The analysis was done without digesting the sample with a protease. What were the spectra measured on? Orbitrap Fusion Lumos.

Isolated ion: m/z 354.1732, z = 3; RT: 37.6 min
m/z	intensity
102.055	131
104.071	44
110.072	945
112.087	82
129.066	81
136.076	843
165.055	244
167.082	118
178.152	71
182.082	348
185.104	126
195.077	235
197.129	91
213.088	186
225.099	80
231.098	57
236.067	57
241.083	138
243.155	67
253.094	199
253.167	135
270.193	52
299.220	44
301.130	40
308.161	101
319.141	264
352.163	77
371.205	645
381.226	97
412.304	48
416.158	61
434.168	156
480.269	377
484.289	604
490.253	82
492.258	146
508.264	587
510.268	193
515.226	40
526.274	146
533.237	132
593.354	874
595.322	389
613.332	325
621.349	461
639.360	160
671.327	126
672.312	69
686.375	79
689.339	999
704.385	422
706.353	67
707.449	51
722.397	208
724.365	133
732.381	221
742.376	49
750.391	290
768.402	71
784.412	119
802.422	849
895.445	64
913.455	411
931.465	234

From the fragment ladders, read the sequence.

The precursor has m/z 354.1732 and charge 3+, which gives a neutral mass of 1059.498 Da.

We read the y series from the C-terminus, starting from water plus a proton (19.018):
y1 182.082: +163.064 = Y
y2 319.141: +137.059 = H
y3 434.168: +115.027 = D
y4 533.237: +99.069 = V
y5 689.339: +156.102 = R
y6 802.422: +113.083 = L/I
y7 931.465: +129.043 = E
What remains between the final y ion and the whole peptide (MH+)? 129.04 = E

The match is the peptide EELRVDHY. Its calculated mass is 1059.499 Da. Note that the steps do not separate L from I.

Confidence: 99%
Fragment assignments:
102.055,a1
110.072,immonium H
112.087,immonium R-NH3
136.076,immonium Y
182.082,y1
225.099,internal DH-CO
231.098,a2
241.083,b2-H2O
253.094,internal DH
270.193,internal LR
301.130,y2-H2O
319.141,y2
352.163,internal VDH
371.205,internal RVD
416.158,y3-H2O
434.168,y3
484.289,internal LRVD
508.264,internal RVDH
510.268,b4-H2O
515.226,y4-H2O
533.237,y4
671.327,y5-H2O
672.312,y5-NH3
689.339,y5
724.365,b6-H2O
742.376,b6
784.412,y6-H2O
802.422,y6
913.455,y7-H2O
931.465,y7